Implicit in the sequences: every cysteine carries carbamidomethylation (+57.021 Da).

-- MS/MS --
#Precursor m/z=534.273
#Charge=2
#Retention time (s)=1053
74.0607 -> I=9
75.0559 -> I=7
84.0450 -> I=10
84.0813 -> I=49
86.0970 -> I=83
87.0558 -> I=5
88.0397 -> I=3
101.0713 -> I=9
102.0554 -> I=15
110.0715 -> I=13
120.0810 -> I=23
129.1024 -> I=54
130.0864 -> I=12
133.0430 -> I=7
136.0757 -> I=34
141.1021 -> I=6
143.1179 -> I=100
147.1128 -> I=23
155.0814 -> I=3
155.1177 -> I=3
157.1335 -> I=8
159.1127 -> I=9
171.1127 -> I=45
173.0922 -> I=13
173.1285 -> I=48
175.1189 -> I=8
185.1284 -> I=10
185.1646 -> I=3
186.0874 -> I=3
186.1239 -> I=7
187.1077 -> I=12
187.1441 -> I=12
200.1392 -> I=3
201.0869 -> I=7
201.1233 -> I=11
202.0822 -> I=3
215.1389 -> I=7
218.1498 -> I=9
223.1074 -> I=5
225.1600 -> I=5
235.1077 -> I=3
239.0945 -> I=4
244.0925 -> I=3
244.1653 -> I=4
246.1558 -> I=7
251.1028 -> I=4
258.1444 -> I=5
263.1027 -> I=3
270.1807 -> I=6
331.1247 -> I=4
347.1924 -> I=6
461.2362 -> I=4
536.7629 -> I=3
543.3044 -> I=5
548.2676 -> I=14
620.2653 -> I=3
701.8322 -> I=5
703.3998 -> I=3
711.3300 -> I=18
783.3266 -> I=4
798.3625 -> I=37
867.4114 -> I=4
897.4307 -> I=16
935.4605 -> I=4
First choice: GIVSYSNEAK 0.99
Modified residues: none
Elemental formula: C46H74N12O17
Matched intensity: 71%
Backbone bonds with an ion: 8 of 9
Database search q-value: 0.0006
Source protein: Putative competence-damage inducible protein (cinA, A3DEA5)
Species: Acetivibrio thermocellus
Neutral mass: 1066.531 Da
Residues the ladder does not order: G1-I2
Fragment ions:
mz,ion
143.1179,a2
86.0970,imm(L/I)
129.1024,y1-H2O
84.0813,imm(K-NH3)
171.1127,b2
798.3625,y7
136.0757,imm(Y)
147.1128,y1
711.3300,y6
897.4307,y8
102.0554,imm(E)
548.2676,y5
173.0922,int. EA-CO
187.1077,int. VS
130.0864,y1-NH3
201.1233,y2-NH3
84.0450,imm(E-H2O)
159.1127,int. VS-CO
218.1498,y2
201.0869,int. EA
270.1807,b3
347.1924,y3
87.0558,imm(N)
223.1074,int. SY-CO
251.1028,int. SY
331.1247,int. SNE
461.2362,y4
200.1392,y2-H2O
202.0822,int. SN
244.0925,int. NE

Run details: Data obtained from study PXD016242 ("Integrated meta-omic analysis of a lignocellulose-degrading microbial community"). The peptides come from proteins digested with trypsin. The fragmentation method was HCD, and the measurements were made on Q Exactive.